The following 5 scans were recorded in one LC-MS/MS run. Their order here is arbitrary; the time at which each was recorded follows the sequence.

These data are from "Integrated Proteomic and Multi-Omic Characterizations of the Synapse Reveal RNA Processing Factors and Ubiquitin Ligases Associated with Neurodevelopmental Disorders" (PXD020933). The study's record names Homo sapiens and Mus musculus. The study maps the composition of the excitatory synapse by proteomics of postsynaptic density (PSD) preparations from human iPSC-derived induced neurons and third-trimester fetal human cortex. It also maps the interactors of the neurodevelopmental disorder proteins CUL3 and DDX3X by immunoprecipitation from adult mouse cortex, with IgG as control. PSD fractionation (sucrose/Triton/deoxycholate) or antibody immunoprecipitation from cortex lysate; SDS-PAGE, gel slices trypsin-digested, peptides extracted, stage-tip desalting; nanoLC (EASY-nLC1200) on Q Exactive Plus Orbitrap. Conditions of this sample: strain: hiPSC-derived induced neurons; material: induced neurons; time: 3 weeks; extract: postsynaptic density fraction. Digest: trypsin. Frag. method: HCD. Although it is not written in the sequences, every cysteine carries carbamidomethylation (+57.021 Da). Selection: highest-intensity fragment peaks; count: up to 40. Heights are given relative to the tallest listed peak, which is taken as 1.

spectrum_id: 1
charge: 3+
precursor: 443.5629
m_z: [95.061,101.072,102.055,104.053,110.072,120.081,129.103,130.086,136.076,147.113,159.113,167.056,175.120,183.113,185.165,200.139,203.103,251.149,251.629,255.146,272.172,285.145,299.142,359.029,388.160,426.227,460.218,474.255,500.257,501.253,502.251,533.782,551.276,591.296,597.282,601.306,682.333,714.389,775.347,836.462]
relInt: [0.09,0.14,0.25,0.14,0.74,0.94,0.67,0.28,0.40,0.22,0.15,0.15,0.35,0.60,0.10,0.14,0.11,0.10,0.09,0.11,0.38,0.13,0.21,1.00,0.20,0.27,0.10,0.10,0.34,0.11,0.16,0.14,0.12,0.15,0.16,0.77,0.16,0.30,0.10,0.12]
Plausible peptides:
  QVSYHITGGNPR	0.99
Peaks accounted for: 101.072 = a1 | 110.072 = immonium H | 136.076 = immonium Y | 175.120 = y1 | 200.139 = a2 | 251.149 = internal-HI | 255.146 = y2-NH3 | 272.172 = y2 | 299.142 = b5-H2O²⁺ | 388.160 = internal-SYH | 426.227 = y8²⁺ | 460.218 = b4-H2O | 500.257 = y5 | 551.276 = y10²⁺ | 597.282 = b5-H2O | 601.306 = y6 | 714.389 = y7
tR = 23.2 min

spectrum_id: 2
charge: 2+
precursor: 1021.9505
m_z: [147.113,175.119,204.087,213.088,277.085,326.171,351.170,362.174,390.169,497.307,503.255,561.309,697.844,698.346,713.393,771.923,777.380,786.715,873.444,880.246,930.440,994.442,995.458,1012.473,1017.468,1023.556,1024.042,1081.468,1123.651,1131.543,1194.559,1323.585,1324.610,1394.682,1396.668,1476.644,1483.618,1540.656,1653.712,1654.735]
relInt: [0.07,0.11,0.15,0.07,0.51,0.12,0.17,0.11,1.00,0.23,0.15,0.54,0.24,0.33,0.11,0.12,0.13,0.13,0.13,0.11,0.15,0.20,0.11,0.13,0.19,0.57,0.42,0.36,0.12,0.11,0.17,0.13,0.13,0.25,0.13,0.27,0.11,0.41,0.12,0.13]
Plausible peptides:
  M(ox)ELLGCELSGCSEPLGM(ox)K	0.99
Peaks accounted for: 147.113 = y1 | 213.088 = b2-CH4SO | 277.085 = b2 | 326.171 = b3-CH4SO | 351.170 = y3 | 362.174 = a3 | 390.169 = b3 | 497.307 = y5-CH4SO | 503.255 = b4 | 561.309 = y5 | 777.380 = y7 | 930.440 = y9-CH4SO | 994.442 = y9 | 1017.468 = y10-CH4SO | 1081.468 = y10 | 1194.559 = y11 | 1323.585 = y12 | 1476.644 = y14-CH4SO | 1483.618 = y13 | 1540.656 = y14 | 1653.712 = y15
tR = 59.6 min

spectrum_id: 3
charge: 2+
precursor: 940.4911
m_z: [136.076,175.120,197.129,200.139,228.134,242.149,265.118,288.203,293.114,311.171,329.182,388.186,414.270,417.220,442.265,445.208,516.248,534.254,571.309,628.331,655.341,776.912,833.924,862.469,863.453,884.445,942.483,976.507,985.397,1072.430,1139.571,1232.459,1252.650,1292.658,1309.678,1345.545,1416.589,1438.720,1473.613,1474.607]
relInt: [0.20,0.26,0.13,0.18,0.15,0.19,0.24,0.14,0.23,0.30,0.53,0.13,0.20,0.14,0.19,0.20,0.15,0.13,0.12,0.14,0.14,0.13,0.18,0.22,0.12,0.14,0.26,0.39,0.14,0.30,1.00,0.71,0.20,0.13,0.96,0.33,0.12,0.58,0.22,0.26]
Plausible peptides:
  LTNLEGIYNSETEKLR	0.99
Peaks accounted for: 136.076 = immonium Y | 175.120 = y1 | 197.129 = b2-H2O | 200.139 = internal-NL-CO | 228.134 = internal-NL | 288.203 = y2 | 311.171 = b3-H2O | 329.182 = b3 | 414.270 = a4 | 442.265 = b4 | 571.309 = b5 | 628.331 = b6 | 655.341 = y11²⁺ | 862.469 = y7 | 976.507 = y8 | 1139.571 = y9 | 1252.650 = y10 | 1292.658 = y11-NH3 | 1309.678 = y11 | 1438.720 = y12
tR = 57.0 min

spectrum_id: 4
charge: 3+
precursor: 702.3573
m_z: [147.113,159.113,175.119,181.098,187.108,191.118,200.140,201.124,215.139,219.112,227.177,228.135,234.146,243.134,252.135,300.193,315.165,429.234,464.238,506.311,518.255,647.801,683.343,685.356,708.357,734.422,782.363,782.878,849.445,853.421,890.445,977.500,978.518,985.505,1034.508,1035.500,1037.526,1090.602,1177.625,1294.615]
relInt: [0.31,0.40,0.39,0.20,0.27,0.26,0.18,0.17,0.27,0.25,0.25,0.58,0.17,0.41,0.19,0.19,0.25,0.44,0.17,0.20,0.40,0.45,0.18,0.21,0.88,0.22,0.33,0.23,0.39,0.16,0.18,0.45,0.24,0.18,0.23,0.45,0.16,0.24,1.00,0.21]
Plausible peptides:
  SVIEIPTAPM(ox)ENVPFTESK	0.99
Peaks accounted for: 147.113 = y1 | 159.113 = a2 | 187.108 = b2 | 234.146 = y2 | 300.193 = b3 | 429.234 = b4 | 464.238 = y4 | 647.801 = y11²⁺ | 708.357 = y6 | 782.363 = y14²⁺ | 1037.526 = b10-H2O | 1294.615 = y11
tR = 71.1 min

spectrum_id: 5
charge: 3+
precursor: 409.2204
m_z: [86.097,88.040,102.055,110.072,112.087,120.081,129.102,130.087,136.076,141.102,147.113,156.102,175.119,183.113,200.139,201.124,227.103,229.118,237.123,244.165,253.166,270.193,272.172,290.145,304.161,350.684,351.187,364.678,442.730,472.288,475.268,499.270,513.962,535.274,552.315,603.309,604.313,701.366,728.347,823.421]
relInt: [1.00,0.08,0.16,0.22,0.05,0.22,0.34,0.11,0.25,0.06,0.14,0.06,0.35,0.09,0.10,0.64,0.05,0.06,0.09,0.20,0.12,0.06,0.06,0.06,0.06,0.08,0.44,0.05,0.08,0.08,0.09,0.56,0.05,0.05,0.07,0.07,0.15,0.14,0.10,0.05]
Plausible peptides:
  DILRPGFHDR	0.99
Peaks accounted for: 86.097 = immonium L/I | 88.040 = a1 | 110.072 = immonium H | 112.087 = immonium R-NH3 | 120.081 = immonium F | 175.119 = y1 | 201.124 = a2 | 229.118 = b2 | 270.193 = internal-LR | 290.145 = y2 | 364.678 = y6²⁺ | 442.730 = y7²⁺ | 499.270 = y8²⁺ | 728.347 = y6
tR = 29.8 min